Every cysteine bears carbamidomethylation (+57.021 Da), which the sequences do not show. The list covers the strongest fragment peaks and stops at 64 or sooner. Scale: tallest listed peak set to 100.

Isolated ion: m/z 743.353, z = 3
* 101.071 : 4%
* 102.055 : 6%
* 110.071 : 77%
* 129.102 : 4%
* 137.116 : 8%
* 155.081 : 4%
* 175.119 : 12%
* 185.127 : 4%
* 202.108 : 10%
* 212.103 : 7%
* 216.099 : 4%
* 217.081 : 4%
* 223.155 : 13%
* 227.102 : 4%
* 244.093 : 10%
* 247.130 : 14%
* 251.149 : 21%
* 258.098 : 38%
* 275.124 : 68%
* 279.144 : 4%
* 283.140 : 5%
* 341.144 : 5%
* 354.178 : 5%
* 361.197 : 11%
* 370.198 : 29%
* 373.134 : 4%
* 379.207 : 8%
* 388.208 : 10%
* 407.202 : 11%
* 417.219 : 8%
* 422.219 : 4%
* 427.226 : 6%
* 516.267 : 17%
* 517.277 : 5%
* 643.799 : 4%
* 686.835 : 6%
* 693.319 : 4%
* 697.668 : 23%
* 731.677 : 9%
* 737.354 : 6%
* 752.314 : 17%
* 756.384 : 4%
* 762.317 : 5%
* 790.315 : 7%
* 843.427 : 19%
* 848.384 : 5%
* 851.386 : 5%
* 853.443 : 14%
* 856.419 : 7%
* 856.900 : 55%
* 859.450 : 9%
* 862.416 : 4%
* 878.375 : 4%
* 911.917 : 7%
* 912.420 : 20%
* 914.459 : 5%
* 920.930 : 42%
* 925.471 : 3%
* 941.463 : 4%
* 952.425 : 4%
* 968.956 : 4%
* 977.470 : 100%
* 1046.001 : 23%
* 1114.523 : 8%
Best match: unidentified

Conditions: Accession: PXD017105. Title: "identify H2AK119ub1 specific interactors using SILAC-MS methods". The analysed material came from Homo sapiens. Experimental condition: strain: HEK293T; material: nuclear extract pull-down; extract: mononucleosome pull-down, in-gel digest; bait: H2AK119ub1 mononucleosome and unmodified H2A mononucleosome mixed. Cleaved with trypsin. These are HCD spectra acquired on Q Exactive.